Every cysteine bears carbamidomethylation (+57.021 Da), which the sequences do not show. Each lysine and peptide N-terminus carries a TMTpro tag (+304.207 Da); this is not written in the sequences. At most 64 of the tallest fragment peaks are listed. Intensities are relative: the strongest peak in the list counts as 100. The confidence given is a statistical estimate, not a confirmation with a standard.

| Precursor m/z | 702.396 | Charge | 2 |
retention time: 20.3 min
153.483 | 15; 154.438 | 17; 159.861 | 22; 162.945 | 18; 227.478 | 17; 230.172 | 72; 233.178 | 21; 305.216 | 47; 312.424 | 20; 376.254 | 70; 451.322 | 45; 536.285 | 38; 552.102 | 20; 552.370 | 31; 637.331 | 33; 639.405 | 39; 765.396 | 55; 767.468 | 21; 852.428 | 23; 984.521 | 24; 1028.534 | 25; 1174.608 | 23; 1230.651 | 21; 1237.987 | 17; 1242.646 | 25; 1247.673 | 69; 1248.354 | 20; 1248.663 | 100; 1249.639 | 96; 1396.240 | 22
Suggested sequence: ACTQSTK 0.99
PTMs: only the fixed ones
Intensity explained: 40%
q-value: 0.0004
From protein: WD repeat domain 17 (Wdr17, E9Q271)
Organism: Mus musculus
Observed mass: 1402.777 Da
Residues whose order the peaks leave open: none
Peak annotations:
mz,ion
305.216,cleaved tag
376.254,b1
451.322,y1
536.285,b2
552.370,y2
637.331,b3
639.405,y3
765.396,b4
767.468,y4
852.428,b5
1028.534,y6

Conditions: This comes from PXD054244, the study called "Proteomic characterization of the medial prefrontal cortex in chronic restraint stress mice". Sample: Mus musculus. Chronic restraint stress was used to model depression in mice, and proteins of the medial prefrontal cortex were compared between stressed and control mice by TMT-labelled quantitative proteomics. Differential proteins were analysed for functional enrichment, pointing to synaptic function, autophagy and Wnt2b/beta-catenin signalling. Sample details: material: medial prefrontal cortex. Protease: trypsin. MS used: Orbitrap Fusion Lumos.